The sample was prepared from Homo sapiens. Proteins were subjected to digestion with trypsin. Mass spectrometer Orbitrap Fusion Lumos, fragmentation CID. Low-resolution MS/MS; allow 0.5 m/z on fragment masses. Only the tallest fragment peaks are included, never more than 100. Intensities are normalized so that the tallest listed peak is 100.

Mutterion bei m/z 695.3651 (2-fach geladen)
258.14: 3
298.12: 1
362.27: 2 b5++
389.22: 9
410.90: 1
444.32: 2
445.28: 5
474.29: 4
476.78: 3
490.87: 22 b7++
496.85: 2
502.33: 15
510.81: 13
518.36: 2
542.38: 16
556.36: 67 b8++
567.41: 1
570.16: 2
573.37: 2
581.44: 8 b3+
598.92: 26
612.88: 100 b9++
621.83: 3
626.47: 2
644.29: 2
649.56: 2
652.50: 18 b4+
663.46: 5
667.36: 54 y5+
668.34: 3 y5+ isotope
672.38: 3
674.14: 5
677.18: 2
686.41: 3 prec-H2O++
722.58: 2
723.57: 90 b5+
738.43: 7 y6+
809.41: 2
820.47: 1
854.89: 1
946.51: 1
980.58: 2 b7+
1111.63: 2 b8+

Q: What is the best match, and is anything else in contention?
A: (+229.16)-LTHAAPC(+57.02)MLF, confident, 99%

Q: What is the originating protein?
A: Glutaredoxin-3 (GLRX3, O76003), residues 140 to 149.

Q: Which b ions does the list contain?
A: b3, b4, b5, b7, b8 and b9.

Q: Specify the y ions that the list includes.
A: y5 and y6.

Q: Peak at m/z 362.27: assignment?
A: The signal at m/z 362.27 corresponds to b5++, namely the first 5 residues (LTHAA), charge 2+.